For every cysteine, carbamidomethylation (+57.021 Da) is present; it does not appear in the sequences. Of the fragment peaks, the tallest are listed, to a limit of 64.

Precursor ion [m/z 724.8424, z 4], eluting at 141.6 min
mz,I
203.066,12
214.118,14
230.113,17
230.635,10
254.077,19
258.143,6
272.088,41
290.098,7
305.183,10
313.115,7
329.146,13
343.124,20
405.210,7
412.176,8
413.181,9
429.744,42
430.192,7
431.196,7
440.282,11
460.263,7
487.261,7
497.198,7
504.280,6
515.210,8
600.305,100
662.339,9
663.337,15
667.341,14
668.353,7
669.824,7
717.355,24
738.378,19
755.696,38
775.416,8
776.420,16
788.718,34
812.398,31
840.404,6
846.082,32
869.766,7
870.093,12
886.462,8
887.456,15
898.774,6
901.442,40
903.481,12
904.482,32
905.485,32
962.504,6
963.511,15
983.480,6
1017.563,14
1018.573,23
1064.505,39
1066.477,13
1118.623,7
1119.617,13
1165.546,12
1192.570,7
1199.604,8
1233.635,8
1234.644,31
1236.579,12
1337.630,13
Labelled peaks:
mz,ion
460.263,y3
230.635,y3^2
429.744,y7^2
487.261,y8^2
1199.604,y10
600.305,y10^2
717.355,y18^3
755.696,y19^3
788.718,y20^3
812.398,y21^3
846.082,y22^3
869.766,y23^3
898.774,y24^3
203.066,b2
290.098,b3
272.088,b3-H2O
343.124,b4-H2O
515.210,b6-H2O
870.093,y23^3 isotope
ID: DSSATAVDAICTHRPDPEDLGLDRER
Match confidence: 90%
Elemental formula: C117H190N38O46S
Calculated monoisotopic mass: 2895.3417 Da
Precursor mass error: -0.4 ppm
Matched intensity: 42%
Bond coverage: 11 of 25
Neutral mass: 2895.340 Da

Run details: The analysed material came from Homo sapiens. Experimental condition: material: high-grade serous ovarian tumour tissue; clinical group: high-grade serous ovarian cancer. Proteins were digested with trypsin. MS2 fragmentation method: HCD.